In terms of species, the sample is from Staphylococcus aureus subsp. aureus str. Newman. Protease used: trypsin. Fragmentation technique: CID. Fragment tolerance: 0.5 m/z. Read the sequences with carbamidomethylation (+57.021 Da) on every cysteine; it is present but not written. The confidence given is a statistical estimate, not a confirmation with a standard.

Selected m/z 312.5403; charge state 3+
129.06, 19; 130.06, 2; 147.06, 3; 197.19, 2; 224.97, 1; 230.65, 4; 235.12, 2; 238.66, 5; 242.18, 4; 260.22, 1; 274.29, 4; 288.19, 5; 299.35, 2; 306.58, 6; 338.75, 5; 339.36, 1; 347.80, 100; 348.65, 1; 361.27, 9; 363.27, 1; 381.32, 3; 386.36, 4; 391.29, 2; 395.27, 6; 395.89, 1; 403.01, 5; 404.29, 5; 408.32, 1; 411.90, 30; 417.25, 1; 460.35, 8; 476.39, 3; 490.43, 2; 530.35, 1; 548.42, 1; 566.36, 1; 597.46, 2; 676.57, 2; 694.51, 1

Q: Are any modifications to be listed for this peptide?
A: No, none to report.

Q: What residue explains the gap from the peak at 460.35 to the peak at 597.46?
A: They sit 137.11 apart, and that matches histidine (H) (residue mass 137.06).

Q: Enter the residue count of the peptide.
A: Number of residues: 8.

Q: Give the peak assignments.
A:
* 147.06 = y1 +K
* 361.27 = y3 +TI
* 460.35 = y4 +V
* 230.65 = y4^2+
* 597.46 = y5 +H
* 299.35 = y5^2+
* 347.80 = y6^2+ +P
* 411.90 = y7^2+ +K
* 476.39 = b4
* 238.66 = b4^2+
* 288.19 = b5^2+ +V
* 395.27 = b7^2+ +TI
* 129.06 = y1-H2O

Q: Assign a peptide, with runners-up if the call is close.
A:
#1 IKPHVTIK (0.99)

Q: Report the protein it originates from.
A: Putative phosphoesterase NWMN_0885 (NWMN_0885, A6QFM5), residues 31 to 38.

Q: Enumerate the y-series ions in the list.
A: y1, y3, y4, y5, y6 and y7.

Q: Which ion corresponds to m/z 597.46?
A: The peak at m/z 597.46 is the ion y5, which here means the last 5 residues (HVTIK), charge 1+.